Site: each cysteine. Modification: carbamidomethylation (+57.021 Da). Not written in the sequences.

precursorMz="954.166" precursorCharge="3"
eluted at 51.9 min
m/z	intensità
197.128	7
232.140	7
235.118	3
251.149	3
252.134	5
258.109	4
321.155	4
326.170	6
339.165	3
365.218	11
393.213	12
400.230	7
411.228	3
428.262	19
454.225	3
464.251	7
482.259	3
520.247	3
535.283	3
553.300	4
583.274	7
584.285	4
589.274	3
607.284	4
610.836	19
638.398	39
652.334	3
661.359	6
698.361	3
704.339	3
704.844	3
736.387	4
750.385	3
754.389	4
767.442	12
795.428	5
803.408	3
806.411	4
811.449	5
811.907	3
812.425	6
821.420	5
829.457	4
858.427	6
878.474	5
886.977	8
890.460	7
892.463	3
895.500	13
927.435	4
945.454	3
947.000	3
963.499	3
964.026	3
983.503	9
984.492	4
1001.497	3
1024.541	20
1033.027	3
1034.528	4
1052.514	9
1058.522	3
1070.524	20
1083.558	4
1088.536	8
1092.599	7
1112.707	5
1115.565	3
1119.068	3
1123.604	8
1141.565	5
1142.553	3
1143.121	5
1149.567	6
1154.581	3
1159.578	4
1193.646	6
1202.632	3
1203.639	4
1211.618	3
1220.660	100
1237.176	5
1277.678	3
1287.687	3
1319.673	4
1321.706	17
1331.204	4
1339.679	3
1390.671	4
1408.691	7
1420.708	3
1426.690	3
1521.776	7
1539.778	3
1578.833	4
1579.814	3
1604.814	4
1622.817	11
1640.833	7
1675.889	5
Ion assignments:
ion	m/z
y2 +GR	232.140
y4 +PV	428.262
y6 +PL	638.398
y7 +E	767.442
y8 +Q	895.500
y9 +E	1024.541
y10 +V	1123.604
y11 +P	1220.660
y11++	610.836
y12 +T	1321.706
y12++	661.359
y15 +GSL	1578.833
y16 +P	1675.889
y17++ +P	886.977
b4	411.228
b5 +A	482.259
b8 +PHI	829.457
b10 +GD	1001.497
b11 +S	1088.536
b14 +PPG	1339.679
b15 +S	1426.690
b16 +L	1539.778
b17 +T	1640.833
b20++ +PVE	983.503
y8-NH3	878.474
y10-H2O++	553.300
y11-NH3	1203.639
b4-H2O	393.213
b5-H2O	464.251
b7-H2O	698.361
b8-H2O	811.449
b11-H2O	1070.524
b12-H2O++	584.285
b15-H2O	1408.691
b15-H2O++	704.844
b16-H2O	1521.776
b17-H2O	1622.817
b17-H2O++	811.907
int PV	197.128
int PH	235.118
int HI	251.149
int PPG	252.134
int EQ	258.109
int PVE	326.170
int SPPG	339.165
int PHIGD	520.247
int PVEQE	583.274
int PHIGDS	607.284
Best candidate: EPALAPHIGDSPPGSLTPVEQEPLPVGR [almost certain]
Calculated mass: 2859.4767 Da | Intensity explained: 68% | Protein match: Uncharacterized protein (FRAAL6028, Q0RD22) | Species: Frankia alni | Measured neutral mass: 2859.476 Da
Probable co-eluting peptide: TADVTTVADAAAAAQTGFAR (2+, m/z 954.48): y7 750.385, y9 892.463, b10 945.454, y10 963.499, y12 1149.567, y14 1319.673, y15 1420.708

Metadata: The sample under study is from Frankia alni ACN14a. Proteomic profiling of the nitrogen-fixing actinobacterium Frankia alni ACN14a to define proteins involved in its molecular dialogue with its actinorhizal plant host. The sample: strain: ACN14a. Cleavage enzyme: trypsin. MS used: Q Exactive.